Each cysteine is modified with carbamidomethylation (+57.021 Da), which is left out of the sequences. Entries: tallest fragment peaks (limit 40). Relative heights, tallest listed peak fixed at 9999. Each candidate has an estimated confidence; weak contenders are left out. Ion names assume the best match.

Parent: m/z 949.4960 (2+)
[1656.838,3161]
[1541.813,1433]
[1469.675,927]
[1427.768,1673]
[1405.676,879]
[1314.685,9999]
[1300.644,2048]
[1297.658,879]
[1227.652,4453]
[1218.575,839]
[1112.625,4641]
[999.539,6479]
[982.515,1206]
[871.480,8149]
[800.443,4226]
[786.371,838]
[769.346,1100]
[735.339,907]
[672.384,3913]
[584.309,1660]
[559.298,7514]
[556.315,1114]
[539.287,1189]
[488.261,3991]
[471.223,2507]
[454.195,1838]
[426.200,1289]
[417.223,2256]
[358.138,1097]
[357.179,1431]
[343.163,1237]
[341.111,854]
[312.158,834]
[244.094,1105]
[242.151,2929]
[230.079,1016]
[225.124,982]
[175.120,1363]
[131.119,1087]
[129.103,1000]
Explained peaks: 1314.685: y12, 871.480: y8, 559.298: y5, 999.539: y9, 1112.625: y10, 1227.652: y11, 800.443: y7, 488.261: y4, 672.384: y6, 1656.838: y15, 242.151: b2, 471.223: b4, 417.223: y3, 454.195: b4-NH3, 1427.768: y13, 584.309: b5, 1541.813: y14, 357.179: b3, 175.120: y1, 343.163: internal DNL, 982.515: y9-NH3, 556.315: a5, 244.094: internal QD, 769.346: b7-NH3, 358.138: internal QDN, 230.079: internal DN, 225.124: b2-NH3, 1297.658: y12-NH3, 786.371: b7
Candidates:
1. IQDNLSDLQAQIAANQR: very strong
Theoretical neutral mass: 1896.9654 Da
Precursor mass error: +6.4 ppm
Matched intensity: 88%
Backbone bonds with an ion: 14 of 16
Stretches of unproven order: I1-Q2, N15-Q16

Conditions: Organism: Arabidopsis thaliana. The enzyme used for digestion was trypsin. Data were collected on Q Exactive.